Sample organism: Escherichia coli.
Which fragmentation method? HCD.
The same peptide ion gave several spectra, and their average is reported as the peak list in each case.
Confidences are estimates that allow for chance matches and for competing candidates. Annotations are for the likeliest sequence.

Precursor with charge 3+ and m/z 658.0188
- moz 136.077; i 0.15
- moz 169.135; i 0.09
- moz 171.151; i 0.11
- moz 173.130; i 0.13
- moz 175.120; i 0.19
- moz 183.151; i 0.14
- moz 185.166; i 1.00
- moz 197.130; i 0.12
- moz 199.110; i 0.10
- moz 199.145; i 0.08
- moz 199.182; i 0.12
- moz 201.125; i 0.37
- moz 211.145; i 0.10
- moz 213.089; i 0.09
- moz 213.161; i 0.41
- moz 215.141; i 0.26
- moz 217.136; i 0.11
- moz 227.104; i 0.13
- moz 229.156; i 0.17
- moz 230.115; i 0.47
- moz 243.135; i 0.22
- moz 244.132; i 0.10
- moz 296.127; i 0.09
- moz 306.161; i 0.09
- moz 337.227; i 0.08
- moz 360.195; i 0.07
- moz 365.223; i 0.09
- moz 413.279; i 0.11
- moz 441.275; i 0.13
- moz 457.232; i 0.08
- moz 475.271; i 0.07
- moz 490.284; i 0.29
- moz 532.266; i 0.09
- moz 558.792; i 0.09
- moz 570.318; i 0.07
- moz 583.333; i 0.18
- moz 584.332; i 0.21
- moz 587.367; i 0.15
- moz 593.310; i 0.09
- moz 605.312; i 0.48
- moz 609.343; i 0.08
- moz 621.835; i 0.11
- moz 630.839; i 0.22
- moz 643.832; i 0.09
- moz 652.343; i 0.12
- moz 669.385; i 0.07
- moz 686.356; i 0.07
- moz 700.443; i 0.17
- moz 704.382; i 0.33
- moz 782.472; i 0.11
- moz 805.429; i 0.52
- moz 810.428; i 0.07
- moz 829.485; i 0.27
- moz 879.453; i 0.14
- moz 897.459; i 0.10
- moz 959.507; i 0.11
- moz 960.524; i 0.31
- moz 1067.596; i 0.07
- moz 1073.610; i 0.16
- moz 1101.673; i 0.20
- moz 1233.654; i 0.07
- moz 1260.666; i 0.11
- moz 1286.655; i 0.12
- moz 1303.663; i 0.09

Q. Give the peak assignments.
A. 175.120 -> y1 +R | 306.161 -> y2 +M | 490.284 -> y4 +AL | 605.312 -> y5 +D | 704.382 -> y6 +V | 805.429 -> y7 +T | 652.343 -> y11^2 | 213.161 -> b2 +LV | 441.275 -> b4 +DI | 669.385 -> b6 +VE | 1286.655 -> y11-17 | 643.832 -> y11-17^2 | 185.166 -> a2 | 413.279 -> a4 | 457.232 -> internal-DIVE

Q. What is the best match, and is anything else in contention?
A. LVDIVEPT[Carbamyl]EKTVDALMR (99%)

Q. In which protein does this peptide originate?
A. Small ribosomal subunit protein uS10 (rpsJ, P0A7R5), residues 73 to 89.

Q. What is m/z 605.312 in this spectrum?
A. Peak at m/z 605.312, assigned y5: the last 5 residues (DALMR), charge 1+.